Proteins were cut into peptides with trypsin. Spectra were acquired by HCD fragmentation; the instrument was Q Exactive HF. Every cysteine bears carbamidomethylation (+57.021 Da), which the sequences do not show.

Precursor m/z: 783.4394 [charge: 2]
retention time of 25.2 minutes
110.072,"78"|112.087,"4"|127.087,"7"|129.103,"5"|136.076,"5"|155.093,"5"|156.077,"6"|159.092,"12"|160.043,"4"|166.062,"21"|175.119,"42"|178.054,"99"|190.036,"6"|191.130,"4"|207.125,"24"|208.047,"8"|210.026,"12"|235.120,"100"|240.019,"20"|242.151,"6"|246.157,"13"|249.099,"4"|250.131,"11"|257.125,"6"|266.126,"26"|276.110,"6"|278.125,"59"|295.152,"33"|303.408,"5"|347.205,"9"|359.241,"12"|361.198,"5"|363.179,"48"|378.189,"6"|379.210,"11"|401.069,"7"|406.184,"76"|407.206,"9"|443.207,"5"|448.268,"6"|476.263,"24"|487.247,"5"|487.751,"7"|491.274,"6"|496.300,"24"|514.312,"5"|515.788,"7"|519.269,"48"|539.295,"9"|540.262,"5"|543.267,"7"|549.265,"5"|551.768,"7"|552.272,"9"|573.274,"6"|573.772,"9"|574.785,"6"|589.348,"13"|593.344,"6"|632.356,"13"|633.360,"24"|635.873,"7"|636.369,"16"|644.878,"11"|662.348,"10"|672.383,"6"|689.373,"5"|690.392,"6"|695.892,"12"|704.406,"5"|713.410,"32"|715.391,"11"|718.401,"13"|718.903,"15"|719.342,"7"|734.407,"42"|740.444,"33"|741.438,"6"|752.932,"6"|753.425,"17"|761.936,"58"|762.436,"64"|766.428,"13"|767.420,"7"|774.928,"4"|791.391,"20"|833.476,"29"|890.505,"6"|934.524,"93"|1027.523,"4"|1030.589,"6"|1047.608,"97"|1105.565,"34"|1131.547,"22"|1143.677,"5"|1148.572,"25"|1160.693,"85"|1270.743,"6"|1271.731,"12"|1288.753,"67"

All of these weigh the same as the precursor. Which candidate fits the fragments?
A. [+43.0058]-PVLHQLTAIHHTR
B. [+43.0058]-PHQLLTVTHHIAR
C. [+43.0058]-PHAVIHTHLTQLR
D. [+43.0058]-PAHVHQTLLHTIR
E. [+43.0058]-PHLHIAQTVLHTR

It's B: [+43.0058]-PHQLLTVTHHIAR. Match counts for b and y ions: 3 for A, 17 for B, 5 for C, 2 for D and 5 for E.

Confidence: 85%
Annotation: 1047.608 (y9), 934.524 (y8), 1160.693 (y10), 110.072 (immonium H), 406.184 (b3), 1288.753 (y11), 278.125 (b2), 519.269 (b4), 175.119 (y1), 734.407 (y6), 713.410 (y12^2), 833.476 (y7), 266.126 (int HQ), 633.360 (y5), 496.300 (y4), 636.369 (y11-17^2), 632.356 (b5), 246.157 (y2), 1271.731 (y11-17), 359.241 (y3), 715.391 (b6-18), 379.210 (int HQL), 644.878 (y11^2), 250.131 (a2), 635.873 (y11-18^2), 1270.743 (y11-18), 378.189 (a3), 491.274 (a4), 1030.589 (y9-17), 242.151 (int QL), 704.406 (y12-18^2), 112.087 (immonium R-17), 774.928 (precursor-17^2)